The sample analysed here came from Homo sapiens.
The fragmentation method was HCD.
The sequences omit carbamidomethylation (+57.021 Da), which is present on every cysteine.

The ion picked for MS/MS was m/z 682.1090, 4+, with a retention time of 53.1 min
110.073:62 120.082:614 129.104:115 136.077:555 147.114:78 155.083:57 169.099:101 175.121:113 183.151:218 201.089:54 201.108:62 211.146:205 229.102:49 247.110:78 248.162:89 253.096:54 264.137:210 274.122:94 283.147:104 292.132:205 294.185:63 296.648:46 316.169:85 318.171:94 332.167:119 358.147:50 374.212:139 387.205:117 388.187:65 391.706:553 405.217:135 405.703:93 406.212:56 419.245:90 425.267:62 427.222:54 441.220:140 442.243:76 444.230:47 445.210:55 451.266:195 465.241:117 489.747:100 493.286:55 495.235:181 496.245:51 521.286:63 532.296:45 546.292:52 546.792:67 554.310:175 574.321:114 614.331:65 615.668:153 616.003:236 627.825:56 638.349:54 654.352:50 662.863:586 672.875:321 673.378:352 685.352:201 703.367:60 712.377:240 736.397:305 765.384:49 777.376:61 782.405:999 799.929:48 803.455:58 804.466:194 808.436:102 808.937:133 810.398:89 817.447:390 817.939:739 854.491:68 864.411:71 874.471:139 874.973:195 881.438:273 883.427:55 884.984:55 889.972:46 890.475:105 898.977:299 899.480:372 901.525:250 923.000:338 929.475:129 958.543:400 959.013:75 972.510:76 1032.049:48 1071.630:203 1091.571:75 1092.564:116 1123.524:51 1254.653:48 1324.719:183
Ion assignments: {"110.073": "imm. H", "120.082": "imm. F", "136.077": "imm. Y", "296.648": "b5++", "316.169": "internal PAF", "332.167": "b6++", "358.147": "internal PME", "374.212": "internal PLY", "387.205": "internal PAFA", "405.703": "b7++", "441.220": "b8++", "442.243": "y11+++", "489.747": "b9++", "495.235": "b4", "546.292": "b10++", "546.792": "b10++ M+1", "614.331": "y10++", "615.668": "y15+++", "616.003": "y15+++ M+1", "627.825": "b11++", "654.352": "y11-NH3++", "662.863": "y11++", "736.397": "y12++", "782.405": "a7", "810.398": "b7", "854.491": "y7", "864.411": "b8-NH3", "874.471": "y14++", "874.973": "y14++ M+1", "881.438": "b8", "923.000": "y15++", "1032.049": "y17++", "1091.571": "b10", "1324.719": "y11"}
Suggested sequence: NKDHPAFAPLYFPMELHRKEALT
P(correct): 0.99
Modified residues: none; Formula: C126H189N33O33S; Calculated mass: 2724.3846 Da; Matched intensity: 41%; Source protein: Heme oxygenase 2 (HMOX2, P30519); Position in protein: 88-110; Organism: Homo sapiens; Stretches of unproven order: N1-H4, M14-L16, H17-T23